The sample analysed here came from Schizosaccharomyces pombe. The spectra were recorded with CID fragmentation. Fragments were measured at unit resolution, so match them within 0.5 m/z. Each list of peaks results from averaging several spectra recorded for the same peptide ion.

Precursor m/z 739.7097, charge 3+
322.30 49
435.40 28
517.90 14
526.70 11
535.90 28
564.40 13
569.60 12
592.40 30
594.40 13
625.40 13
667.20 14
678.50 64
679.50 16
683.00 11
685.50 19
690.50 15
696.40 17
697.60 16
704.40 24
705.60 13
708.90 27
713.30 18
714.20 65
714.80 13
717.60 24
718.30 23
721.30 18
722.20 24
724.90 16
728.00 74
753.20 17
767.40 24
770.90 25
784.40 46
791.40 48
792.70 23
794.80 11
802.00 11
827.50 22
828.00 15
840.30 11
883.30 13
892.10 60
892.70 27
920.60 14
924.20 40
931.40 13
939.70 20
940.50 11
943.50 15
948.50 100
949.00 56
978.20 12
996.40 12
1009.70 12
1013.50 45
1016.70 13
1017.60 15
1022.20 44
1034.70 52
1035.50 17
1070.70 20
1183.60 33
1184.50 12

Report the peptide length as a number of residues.
Residues: 19.

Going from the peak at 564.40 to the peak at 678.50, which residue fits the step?
For a gap of 114.10, the match is asparagine (N), with residue mass 114.04.

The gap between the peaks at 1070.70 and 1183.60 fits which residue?
The spacing of 112.90 matches leucine or isoleucine (L/I), whose residue mass is 113.08.

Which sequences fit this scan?
QGEIENLTQGINELNEIFR
Estimated confidence: 99%
Other possibilities: n/a

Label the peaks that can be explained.
322.30: y2 | 435.40: y3 | 517.90: y8++ | 535.90: b10++ | 564.40: y4 | 592.40: b11++ | 667.20: y11++ | 678.50: y5 | 679.50: y5 13C | 714.20: b13++ | 717.60: y12++ | 767.40: b7-NH3 | 784.40: b7 | 791.40: y6 | 827.50: b15++ | 892.10: b16++ | 920.60: y7 | 939.70: b17-H2O++ | 948.50: b17++ | 1013.50: b9 | 1016.70: y17++ | 1017.60: y8-NH3 | 1022.20: b18++ | 1034.70: y8 | 1035.50: y8 13C | 1070.70: b10 | 1183.60: b11 | 1184.50: b11 13C

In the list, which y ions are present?
y2, y3, y4, y5, y6, y7, y8, y11, y12 and y17.

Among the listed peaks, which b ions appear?
b7, b9, b10, b11, b13, b15, b16, b17 and b18.

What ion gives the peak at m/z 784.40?
m/z 784.40 corresponds to b7, i.e. the first 7 residues (QGEIENL), charge 1+.